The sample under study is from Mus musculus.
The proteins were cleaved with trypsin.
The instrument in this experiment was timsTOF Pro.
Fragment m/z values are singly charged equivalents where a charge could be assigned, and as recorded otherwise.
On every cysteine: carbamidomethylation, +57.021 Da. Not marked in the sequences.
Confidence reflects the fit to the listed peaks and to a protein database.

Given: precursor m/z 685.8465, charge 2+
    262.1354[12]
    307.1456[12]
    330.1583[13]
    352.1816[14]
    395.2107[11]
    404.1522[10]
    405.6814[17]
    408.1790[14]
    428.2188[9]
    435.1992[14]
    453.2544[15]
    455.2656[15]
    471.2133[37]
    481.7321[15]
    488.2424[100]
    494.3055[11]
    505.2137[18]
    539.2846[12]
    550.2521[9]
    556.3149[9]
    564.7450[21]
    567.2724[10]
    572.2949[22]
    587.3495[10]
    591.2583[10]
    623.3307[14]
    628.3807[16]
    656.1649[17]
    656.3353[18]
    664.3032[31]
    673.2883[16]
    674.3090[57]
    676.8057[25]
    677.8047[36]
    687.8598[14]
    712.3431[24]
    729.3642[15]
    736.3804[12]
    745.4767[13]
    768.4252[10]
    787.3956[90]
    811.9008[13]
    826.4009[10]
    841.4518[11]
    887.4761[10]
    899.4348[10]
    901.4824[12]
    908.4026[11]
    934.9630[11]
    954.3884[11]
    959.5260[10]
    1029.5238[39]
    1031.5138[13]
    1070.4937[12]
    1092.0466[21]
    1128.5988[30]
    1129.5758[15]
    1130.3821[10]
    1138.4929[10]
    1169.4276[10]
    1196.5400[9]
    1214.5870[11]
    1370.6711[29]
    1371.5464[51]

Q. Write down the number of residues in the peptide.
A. 12 amino acid residues.

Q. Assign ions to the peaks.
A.
488.2424 y4+
674.3090 y6+ +AD
787.3956 y7+ +I
1029.5238 y9+ +EL
1128.5988 y10+ +V
471.2133 b4+
768.4252 b7+ +LIA
567.2724 b5-NH3+

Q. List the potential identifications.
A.
1. NQVELIADPESR: very high, 99%